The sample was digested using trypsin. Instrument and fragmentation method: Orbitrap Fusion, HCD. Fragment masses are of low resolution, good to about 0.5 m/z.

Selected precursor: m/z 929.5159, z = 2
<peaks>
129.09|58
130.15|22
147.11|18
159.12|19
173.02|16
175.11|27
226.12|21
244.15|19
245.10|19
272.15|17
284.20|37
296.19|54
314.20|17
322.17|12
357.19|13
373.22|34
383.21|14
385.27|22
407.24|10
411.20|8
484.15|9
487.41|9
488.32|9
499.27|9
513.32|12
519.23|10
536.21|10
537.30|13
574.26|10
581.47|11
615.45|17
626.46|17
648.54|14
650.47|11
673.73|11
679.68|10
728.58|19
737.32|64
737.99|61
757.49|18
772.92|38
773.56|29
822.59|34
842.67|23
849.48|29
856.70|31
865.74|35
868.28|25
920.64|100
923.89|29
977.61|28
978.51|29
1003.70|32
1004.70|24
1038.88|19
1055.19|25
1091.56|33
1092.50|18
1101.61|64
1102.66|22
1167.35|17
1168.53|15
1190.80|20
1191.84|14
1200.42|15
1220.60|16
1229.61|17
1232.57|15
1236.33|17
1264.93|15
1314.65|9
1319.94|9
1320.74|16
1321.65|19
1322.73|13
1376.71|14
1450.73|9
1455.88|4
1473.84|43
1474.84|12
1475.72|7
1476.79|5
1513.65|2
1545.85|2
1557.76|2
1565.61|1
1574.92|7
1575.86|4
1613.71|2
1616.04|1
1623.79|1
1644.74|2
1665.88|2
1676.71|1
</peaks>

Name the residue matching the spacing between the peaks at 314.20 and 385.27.
The gap equals 71.07 and corresponds to alanine (A), which has a residue mass of 71.04.

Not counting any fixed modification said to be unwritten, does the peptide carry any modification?
No modifications to list.

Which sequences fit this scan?
#1 LTVAPFKGGTLFGGEVHK: confident

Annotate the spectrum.
y1-18 = 129.09; y1 = 147.11; y2 = 284.20; b3-18 = 296.19; b3 = 314.20; a4 = 357.19; y3 = 383.21; b4 = 385.27; y12^2 = 615.45; y6 = 626.46; y14^2 = 737.32; b7 = 757.49; y15^2 = 772.92; y7 = 773.56; y16^2 = 822.59; b17^2 = 856.70; prec-18^2 = 920.64; y11 = 1101.61; y11 M+1 = 1102.66; y12 = 1229.61; y13 = 1376.71; y14-18 = 1455.88; y14 = 1473.84; y14 M+1 = 1474.84; b16 = 1574.92; b16 M+1 = 1575.86